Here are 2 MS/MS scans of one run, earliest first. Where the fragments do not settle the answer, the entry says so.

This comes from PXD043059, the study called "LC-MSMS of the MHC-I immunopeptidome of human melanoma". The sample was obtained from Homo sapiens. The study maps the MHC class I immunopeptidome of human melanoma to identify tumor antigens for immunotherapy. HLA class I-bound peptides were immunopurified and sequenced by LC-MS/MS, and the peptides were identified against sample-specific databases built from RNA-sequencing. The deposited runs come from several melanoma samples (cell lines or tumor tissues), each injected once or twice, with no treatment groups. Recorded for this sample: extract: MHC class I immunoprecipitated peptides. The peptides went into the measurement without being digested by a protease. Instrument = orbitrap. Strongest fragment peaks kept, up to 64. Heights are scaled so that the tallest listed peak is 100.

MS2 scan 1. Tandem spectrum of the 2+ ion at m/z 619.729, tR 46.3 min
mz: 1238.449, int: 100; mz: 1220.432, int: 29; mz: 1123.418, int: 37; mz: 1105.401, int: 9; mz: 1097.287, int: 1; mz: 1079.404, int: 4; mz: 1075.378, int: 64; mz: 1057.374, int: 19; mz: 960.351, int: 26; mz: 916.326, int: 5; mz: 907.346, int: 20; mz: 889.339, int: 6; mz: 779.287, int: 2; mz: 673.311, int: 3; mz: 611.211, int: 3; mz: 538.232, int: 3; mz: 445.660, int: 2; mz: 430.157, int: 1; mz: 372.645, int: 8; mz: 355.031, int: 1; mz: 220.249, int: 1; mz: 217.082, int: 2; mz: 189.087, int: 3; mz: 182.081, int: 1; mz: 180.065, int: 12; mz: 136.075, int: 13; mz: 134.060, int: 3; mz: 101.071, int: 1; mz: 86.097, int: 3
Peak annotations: nothing assigned
Proposed sequence: unassigned

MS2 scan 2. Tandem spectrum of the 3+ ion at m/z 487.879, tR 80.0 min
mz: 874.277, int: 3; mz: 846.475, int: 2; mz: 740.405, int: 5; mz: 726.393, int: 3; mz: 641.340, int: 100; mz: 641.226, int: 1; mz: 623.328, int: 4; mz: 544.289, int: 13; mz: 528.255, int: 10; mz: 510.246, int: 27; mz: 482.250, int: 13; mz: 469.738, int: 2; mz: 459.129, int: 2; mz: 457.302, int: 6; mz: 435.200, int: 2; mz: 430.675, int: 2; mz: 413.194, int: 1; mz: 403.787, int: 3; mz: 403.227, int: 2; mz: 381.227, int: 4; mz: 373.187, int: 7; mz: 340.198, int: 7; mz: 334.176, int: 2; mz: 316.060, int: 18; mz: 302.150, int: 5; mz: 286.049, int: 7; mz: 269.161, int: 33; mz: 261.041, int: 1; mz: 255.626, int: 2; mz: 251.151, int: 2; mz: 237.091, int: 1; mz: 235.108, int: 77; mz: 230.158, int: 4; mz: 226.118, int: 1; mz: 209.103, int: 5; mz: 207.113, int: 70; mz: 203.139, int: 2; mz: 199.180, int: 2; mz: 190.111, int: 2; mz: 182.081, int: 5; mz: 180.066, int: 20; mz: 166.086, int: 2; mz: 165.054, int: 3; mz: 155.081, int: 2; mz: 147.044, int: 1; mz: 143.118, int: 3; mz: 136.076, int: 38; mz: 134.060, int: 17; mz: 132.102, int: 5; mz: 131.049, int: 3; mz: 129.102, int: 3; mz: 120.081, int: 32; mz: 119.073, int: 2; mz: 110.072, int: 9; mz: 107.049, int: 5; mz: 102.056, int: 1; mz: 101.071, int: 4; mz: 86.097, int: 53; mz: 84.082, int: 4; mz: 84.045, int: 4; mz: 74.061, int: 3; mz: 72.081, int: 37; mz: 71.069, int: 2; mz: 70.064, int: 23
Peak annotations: nothing assigned
Proposed sequence: unknown